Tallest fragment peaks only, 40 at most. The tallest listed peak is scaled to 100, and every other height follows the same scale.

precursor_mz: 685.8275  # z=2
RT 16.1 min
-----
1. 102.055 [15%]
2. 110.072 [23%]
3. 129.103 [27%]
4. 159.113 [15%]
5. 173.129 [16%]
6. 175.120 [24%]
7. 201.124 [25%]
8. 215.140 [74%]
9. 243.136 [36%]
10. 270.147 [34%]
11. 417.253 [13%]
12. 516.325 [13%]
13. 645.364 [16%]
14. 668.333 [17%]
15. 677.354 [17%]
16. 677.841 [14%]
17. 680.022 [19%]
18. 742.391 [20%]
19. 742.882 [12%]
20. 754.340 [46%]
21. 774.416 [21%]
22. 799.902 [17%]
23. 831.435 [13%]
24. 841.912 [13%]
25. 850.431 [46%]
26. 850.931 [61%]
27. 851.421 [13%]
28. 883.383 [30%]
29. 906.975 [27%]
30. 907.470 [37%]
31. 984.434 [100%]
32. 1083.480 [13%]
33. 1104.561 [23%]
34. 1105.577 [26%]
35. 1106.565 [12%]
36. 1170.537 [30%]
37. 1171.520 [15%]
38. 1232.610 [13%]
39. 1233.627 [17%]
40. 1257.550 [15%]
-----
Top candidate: LSSVTESEEFSR
Probability: 0.99
Calculated monoisotopic mass: 1369.6361 Da
Mass error: +3.1 ppm
Bonds covered: 6 of 11
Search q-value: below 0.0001
Species: Acididesulfobacillus acetoxydans
Observed mass: 1369.640 Da
Residues whose order the peaks leave open: S3-V4, S7-S11
Annotation: y1 = 175.120 | y6 = 754.340 | y7 = 883.383 | y8 = 984.434 | y10 = 1170.537 | y11 = 1257.550 | b2 = 201.124 | b3-H2O = 270.147 | a2 = 173.129 | immonium E = 102.055

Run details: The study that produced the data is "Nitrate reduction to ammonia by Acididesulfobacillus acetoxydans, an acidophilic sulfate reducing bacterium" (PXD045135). The sample analysed here came from Acididesulfobacillus acetoxydans. Experimental condition: strain: DSM 29876; material: cells; medium: anoxic basal medium with glycerol and yeast extract; time: mid-exponential phase; treatment: nitrate as electron acceptor (20 mM nitrate). Digestion enzyme: trypsin. Spectra were acquired by HCD fragmentation; the instrument was Orbitrap Exploris 480.